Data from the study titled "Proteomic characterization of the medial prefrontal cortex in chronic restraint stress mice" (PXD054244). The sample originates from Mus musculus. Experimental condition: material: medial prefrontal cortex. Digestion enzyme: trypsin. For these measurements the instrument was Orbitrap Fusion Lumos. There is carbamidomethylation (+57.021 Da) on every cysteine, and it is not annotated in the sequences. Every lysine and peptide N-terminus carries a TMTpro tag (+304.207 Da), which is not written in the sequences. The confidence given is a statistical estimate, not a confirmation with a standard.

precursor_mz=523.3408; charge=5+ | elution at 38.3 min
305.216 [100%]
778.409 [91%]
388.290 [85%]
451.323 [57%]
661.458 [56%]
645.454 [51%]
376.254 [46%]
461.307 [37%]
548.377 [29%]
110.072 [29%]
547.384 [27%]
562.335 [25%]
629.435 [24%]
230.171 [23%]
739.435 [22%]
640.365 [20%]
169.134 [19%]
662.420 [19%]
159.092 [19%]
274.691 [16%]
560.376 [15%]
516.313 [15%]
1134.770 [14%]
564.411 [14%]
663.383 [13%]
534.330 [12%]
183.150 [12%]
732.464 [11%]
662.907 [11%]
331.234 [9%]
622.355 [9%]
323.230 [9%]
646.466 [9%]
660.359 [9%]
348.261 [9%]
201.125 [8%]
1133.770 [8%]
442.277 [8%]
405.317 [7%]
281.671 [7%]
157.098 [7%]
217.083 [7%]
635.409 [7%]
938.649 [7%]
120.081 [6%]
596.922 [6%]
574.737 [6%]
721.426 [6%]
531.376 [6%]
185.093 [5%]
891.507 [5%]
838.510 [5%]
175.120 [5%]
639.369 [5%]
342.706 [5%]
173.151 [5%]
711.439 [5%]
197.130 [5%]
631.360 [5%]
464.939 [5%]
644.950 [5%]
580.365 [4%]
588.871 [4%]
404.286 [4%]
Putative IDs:
#1 AWTDIKPVKPIK | secure, 99%
Mods: only the fixed ones | Share of listed intensity explained: 49% | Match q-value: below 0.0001 | Source protein: Microtubule-associated protein 6 (Map6, Q7TSJ2) | Position in protein: 436-447 | Taxon: Mus musculus | Residues whose order the peaks leave open: none
Fragment annotation: {"159.092": "Imm-W", "305.216": "intact tag", "331.234": "y3(2+)", "348.261": "a1", "376.254": "b1", "451.323": "y1", "547.384": "y4(2+)", "562.335": "b2", "564.411": "y2", "574.737": "y7(3+)", "596.922": "y5(2+)", "629.435": "int(KPV)", "645.454": "y6(2+)", "661.458": "y3", "663.383": "b3", "778.409": "b4"}